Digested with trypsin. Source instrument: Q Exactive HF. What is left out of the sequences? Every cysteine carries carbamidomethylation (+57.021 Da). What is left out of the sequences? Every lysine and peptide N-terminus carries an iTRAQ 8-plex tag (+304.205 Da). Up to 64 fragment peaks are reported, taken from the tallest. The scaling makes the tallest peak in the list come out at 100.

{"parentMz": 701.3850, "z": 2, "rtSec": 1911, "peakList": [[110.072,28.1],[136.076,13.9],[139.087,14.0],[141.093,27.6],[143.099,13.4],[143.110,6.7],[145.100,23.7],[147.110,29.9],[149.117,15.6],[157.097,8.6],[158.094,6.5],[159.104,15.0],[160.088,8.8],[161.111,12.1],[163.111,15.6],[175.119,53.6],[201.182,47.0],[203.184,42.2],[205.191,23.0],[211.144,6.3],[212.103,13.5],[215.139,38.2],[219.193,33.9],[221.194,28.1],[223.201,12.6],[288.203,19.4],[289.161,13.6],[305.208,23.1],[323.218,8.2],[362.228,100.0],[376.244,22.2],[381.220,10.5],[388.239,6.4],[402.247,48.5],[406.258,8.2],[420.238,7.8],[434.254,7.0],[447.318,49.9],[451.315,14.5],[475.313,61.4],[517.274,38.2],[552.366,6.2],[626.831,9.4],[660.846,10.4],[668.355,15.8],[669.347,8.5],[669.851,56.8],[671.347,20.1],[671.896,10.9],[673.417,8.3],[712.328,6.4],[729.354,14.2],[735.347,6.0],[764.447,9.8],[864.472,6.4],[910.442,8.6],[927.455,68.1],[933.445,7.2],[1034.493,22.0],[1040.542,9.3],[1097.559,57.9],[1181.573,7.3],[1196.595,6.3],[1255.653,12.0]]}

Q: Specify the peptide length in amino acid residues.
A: Residues: 10.

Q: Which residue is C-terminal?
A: Arginine (R).

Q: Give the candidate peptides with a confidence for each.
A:
  GLPTPDDNLR	99%

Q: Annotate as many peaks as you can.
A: 175.12 is y1, 288.20 is y2, 402.25 is y3, 517.27 is y4, 729.35 is y6, 927.46 is y8, 1040.54 is y9, 673.42 is b4, 158.09 is y1-17, 712.33 is y6-17, 211.14 is int. LP

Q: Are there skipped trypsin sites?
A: No, none.

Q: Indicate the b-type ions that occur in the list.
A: b4.

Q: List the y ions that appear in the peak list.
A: y1, y2, y3, y4, y6, y8 and y9.

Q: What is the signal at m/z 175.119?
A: Identity of m/z 175.119: y1 - the last residue (R), charge 1+.